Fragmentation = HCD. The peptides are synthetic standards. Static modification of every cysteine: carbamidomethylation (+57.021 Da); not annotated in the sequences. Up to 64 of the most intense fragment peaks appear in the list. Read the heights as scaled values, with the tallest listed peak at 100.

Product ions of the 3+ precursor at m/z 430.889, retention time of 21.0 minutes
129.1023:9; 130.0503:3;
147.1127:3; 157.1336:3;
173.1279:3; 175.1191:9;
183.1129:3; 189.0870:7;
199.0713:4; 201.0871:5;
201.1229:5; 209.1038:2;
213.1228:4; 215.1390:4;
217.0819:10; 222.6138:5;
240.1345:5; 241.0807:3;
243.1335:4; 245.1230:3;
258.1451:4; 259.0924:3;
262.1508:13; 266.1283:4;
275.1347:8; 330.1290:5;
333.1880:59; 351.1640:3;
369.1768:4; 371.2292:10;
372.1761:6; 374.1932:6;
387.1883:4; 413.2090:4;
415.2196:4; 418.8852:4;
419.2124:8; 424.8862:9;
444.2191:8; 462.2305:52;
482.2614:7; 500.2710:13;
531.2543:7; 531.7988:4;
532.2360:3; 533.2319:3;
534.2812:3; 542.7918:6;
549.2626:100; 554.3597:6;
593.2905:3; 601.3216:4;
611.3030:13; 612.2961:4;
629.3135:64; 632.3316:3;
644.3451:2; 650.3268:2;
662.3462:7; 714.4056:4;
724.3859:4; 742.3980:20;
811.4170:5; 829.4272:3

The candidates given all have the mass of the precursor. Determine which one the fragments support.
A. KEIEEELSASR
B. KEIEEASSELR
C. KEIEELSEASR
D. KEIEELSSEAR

The answer is C, KEIEELSEASR. Number of matched b and y ions: 8 for A, 6 for B, 14 for C and 12 for D.

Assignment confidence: very strong, 99%
Assigned peaks: 549.2626 is y5; 629.3135 is b5; 333.1880 is y3; 462.2305 is y4; 742.3980 is b6; 500.2710 is b4; 611.3030 is b5-H2O; 262.1508 is y2; 217.0819 is internal SE; 371.2292 is b3; 424.8862 is p-H2O^3; 175.1191 is y1; 444.2191 is y4-H2O; 275.1347 is y5^2; 189.0870 is internal SE-CO; 482.2614 is b4-H2O; 531.2543 is y5-H2O; 662.3462 is y6; 372.1761 is internal EIE; 201.0871 is internal EA; 201.1229 is internal LS; 222.6138 is y4-H2O^2; 811.4170 is b7-H2O; 240.1345 is b2-H2O; 724.3859 is b6-H2O; 601.3216 is a5; 215.1390 is internal EI-CO; 199.0713 is internal SE-H2O; 266.1283 is y5-H2O^2; 258.1451 is b2; 243.1335 is internal EI; 387.1883 is y7-H2O^2; 415.2196 is b7^2; 714.4056 is a6; 173.1279 is internal LS-CO; 829.4272 is b7; 241.0807 is internal EE-H2O; 245.1230 is y2-NH3; 532.2360 is y5-NH3; 183.1129 is internal LS-H2O; 259.0924 is internal EE